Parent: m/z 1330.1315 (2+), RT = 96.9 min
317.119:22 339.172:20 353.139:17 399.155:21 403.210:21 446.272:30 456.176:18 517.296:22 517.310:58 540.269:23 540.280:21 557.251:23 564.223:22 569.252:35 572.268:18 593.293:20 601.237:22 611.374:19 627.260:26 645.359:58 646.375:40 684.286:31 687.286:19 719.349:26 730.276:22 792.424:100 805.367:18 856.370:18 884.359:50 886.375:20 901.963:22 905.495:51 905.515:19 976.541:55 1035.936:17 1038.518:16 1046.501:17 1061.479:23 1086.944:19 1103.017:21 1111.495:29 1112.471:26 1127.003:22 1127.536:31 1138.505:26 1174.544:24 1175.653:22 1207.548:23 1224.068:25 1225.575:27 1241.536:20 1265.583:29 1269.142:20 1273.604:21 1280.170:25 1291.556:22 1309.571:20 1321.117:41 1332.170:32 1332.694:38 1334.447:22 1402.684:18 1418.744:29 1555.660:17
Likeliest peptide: DPDAGIDEAQVEQDAQALFQAGELK as its M+1 isotope (70%) or DPDAGIDEAQ(+0.98)VEQDAQALFQAGELK (15%)
Taxon: Homo sapiens
Fragment matches for the leading candidate:
317.119 22 unassigned
339.172 20 unassigned
353.139 17 unassigned
399.155 21 b4
403.210 21 unassigned
446.272 30 unassigned
456.176 18 b5
517.296 22 y5
517.310 58 unassigned
540.269 23 unassigned
540.280 21 unassigned
557.251 23 unassigned
564.223 22 unassigned
569.252 35 b6
572.268 18 unassigned
593.293 20 unassigned
601.237 22 unassigned
611.374 19 unassigned
627.260 26 unassigned
645.359 58 y6
646.375 40 unassigned
684.286 31 b7
687.286 19 unassigned
719.349 26 unassigned
730.276 22 unassigned
792.424 100 y7
805.367 18 unassigned
856.370 18 a9
884.359 50 b9
886.375 20 unassigned
901.963 22 unassigned
905.495 51 unassigned
905.515 19 y8
976.541 55 y9
1035.936 17 unassigned
1038.518 16 unassigned
1046.501 17 unassigned
1061.479 23 unassigned
1086.944 19 unassigned
1103.017 21 unassigned
1111.495 29 b11
1112.471 26 unassigned
1127.003 22 unassigned
1127.536 31 unassigned
1138.505 26 unassigned
1174.544 24 unassigned
1175.653 22 y11
1207.548 23 unassigned
1224.068 25 unassigned
1225.575 27 unassigned
1241.536 20 unassigned
1265.583 29 unassigned
1269.142 20 unassigned
1273.604 21 unassigned
1280.170 25 unassigned
1291.556 22 unassigned
1309.571 20 unassigned
1321.117 41 precursor-NH3(2+)
1332.170 32 unassigned
1332.694 38 unassigned
1334.447 22 unassigned
1402.684 18 unassigned
1418.744 29 y13
1555.660 17 unassigned

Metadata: Material from Homo sapiens was analysed. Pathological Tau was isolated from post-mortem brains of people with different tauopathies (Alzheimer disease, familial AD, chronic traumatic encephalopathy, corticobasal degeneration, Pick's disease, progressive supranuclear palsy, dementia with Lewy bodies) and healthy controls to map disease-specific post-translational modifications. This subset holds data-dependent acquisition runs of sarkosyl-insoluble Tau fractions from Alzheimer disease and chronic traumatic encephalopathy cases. Sample conditions: material: cerebral cortex; clinical group: Alzheimer disease; extract: sarkosyl-insoluble fraction. Cleaved with trypsin. Acquisition instrument: timsTOF Pro.